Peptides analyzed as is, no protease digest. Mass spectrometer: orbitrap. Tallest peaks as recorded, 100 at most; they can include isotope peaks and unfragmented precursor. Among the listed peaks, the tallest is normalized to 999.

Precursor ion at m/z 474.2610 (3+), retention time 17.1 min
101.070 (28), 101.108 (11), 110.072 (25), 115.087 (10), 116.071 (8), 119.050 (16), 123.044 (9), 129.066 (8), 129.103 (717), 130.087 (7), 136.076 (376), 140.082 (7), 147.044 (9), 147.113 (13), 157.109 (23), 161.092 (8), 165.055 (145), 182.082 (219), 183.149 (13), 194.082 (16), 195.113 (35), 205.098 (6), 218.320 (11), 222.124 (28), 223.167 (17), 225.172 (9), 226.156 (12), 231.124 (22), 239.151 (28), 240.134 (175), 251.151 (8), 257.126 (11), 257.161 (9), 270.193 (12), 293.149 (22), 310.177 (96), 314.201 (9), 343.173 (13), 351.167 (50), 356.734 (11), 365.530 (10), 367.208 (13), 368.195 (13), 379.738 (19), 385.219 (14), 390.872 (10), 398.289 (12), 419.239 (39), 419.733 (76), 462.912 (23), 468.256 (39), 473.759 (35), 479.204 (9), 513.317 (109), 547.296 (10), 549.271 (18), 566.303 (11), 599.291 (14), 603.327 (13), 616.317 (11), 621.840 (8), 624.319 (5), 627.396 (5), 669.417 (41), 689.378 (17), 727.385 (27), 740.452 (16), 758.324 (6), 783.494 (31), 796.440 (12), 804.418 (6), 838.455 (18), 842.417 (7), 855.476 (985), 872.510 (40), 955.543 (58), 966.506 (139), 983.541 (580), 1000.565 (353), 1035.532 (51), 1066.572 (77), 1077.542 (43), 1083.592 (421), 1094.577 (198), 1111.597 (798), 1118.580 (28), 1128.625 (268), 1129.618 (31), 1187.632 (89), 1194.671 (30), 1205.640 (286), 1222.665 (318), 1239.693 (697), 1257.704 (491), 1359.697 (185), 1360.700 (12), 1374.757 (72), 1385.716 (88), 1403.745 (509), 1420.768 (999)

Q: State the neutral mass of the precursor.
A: 1419.761 Da, from (m/z − 1.00728) × 3.

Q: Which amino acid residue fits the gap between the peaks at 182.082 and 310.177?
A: That is a gap of 128.095, so it matches lysine (K) (residue mass 128.095).

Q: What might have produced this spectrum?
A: RLKDRADQQKY
Confidence: 0.99
Could also be: nothing close

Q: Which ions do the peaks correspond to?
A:
101.070 imm Q
101.108 imm K
136.076 imm Y
182.082 y1
257.126 int(QQ)
257.161 b4++
270.193 b2
293.149 y2-NH3
310.177 y2
343.173 int(DRA)
385.219 int(QQK)
398.289 b3
419.239 b7-H2O++
419.733 b7-NH3++
468.256 prec-H2O+++
513.317 b4
547.296 b9-H2O++
549.271 y4-NH3
624.319 y10-NH3++
669.417 b5
740.452 b6
838.455 b7-NH3
855.476 b7
955.543 a8
966.506 b8-NH3
983.541 b8
1094.577 b9-NH3
1111.597 b9
1222.665 b10-NH3
1239.693 b10
1420.768 prec

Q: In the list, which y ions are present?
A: y1 and y2.

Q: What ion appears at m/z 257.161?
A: The annotation at m/z 257.161 is b4++, which stands for the first 4 residues (RLKD), charge 2+.

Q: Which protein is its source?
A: WASH complex subunit 5 (WASHC5, Q12768), residues 41 to 51.

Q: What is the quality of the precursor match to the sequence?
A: That is an error of +2.0 ppm, since the calculated m/z is 474.2600.